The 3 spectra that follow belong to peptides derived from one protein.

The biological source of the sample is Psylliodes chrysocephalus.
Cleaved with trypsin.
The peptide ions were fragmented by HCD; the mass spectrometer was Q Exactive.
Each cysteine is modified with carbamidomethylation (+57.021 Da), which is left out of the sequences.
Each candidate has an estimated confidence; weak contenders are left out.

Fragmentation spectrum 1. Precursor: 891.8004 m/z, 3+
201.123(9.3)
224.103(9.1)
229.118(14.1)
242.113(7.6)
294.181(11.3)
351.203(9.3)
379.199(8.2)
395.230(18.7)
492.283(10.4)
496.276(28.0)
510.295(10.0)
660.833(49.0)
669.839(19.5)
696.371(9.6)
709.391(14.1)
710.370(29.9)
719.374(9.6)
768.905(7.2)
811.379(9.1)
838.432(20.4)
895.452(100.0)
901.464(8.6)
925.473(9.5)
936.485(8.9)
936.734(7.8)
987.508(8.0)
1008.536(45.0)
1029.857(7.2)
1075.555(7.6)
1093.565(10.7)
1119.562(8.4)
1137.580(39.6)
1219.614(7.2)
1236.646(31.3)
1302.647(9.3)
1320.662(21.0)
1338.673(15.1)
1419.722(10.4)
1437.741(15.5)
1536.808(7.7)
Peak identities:
mz,ion
895.45,y8+
660.83,b13-H2O++
1008.54,y9+
1137.58,y10+
1236.65,y11+
710.37,b14-H2O++
496.28,y4+
1320.66,b13-H2O+
838.43,y7+
669.84,b13++
395.23,y3+
1437.74,b14+
1338.67,b13+
229.12,int VE
709.39,y6+
294.18,y2+
1093.57,b10+
1419.72,b14-H2O+
492.28,b5-H2O+
510.30,b5+
719.37,b14++
201.12,int TV
1119.56,y10-H2O+
379.20,b4-H2O+
1536.81,b15+
1075.56,b10-H2O+
1219.61,b12-H2O+
768.91,b15++
Peptide call: EGPLILGHEFSGTVVELGENVTTFK [99%]

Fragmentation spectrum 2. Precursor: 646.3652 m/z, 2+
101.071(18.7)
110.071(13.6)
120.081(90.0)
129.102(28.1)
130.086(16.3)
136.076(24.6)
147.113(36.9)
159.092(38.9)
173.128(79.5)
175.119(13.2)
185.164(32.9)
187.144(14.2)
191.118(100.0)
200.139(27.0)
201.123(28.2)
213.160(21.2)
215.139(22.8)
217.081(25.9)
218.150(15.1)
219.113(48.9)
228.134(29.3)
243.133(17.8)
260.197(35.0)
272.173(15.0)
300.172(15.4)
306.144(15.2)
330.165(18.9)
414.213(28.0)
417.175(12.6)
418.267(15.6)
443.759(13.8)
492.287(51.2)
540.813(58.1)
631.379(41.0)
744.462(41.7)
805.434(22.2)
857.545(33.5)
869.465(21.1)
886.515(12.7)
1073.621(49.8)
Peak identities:
mz,ion
191.12,a2+
120.08,F immonium
173.13,int TV-CO
1073.62,y10+
219.11,b2+
744.46,y7+
631.38,y6+
147.11,y1+
260.20,y2+
857.55,y8+
185.16,int VL-CO
228.13,int IN
201.12,int TV
129.10,y1-H2O+
200.14,int IN-CO
217.08,int SE
215.14,int EL-CO
213.16,int VL
330.17,int SEL
243.13,int EL
130.09,y1-NH3+
306.14,b3+
417.18,b4-H2O+
Peptide call: AFSELINGTVLK [99%]

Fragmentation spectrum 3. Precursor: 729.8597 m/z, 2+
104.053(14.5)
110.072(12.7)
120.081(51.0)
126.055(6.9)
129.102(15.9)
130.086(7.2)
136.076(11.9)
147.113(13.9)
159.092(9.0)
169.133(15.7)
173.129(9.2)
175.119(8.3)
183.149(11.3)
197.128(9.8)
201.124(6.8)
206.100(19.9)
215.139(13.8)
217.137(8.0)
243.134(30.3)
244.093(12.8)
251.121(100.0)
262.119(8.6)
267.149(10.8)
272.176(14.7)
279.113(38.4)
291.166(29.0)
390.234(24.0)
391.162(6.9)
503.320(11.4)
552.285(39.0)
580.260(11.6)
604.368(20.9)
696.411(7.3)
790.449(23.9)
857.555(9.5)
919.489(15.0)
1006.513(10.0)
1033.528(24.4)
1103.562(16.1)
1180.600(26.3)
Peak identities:
mz,ion
251.12,a2+
120.08,F immonium
279.11,b2+
291.17,y3+
1180.60,y10+
1033.53,y9+
390.23,y4+
790.45,y7+
604.37,y6+
129.10,y1-H2O+
919.49,y8+
104.05,M immonium
147.11,y1+
215.14,int TI
244.09,int NE
503.32,y5+
197.13,int TI-H2O
159.09,W immonium
262.12,int FN
130.09,y1-NH3+
391.16,int FNE
Peptide call: MFFNEWTIVGSK [99%]

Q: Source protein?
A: Alcohol dehydrogenase (PSYICH_LOCUS9713, A0A9P0CZS3).

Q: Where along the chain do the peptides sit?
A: EGPLILGHEFSGTVVELGENVTTFK (54-78), MFFNEWTIVGSK (277-288), AFSELINGTVLK (327-338).

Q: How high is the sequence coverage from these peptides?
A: 14% of the sequence (49 out of 344 residues).